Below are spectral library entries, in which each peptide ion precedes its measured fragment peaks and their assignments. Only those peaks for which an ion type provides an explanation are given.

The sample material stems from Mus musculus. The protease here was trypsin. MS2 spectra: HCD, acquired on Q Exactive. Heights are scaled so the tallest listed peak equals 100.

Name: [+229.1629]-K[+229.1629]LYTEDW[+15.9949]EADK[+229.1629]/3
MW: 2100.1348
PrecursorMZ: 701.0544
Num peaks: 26
136.0761 3 imm. Y
230.1705 98 tag ion
294.2178 19 b1²⁺
350.7601 25 b2²⁺
359.2497 3 y1-NH3
376.2760 100 y1
432.2899 27 b3²⁺
438.2279 6 y5-H2O²⁺
473.8121 4 b4-H2O²⁺
482.8159 14 b4²⁺
491.3029 22 y2
547.3379 19 b5²⁺
562.3403 36 y3
587.4285 18 b1
604.8503 76 b6²⁺
673.3728 5 y4-H2O
691.3820 19 y4
695.3829 4 precursor-NH3³⁺
705.8876 12 b7²⁺
770.4075 6 b8²⁺
863.5769 4 b3
875.4485 15 y5-H2O
893.4557 8 y5
1008.4824 4 y6
1208.6936 6 b6
1209.6959 7 b6 iso1
How sure: 0.90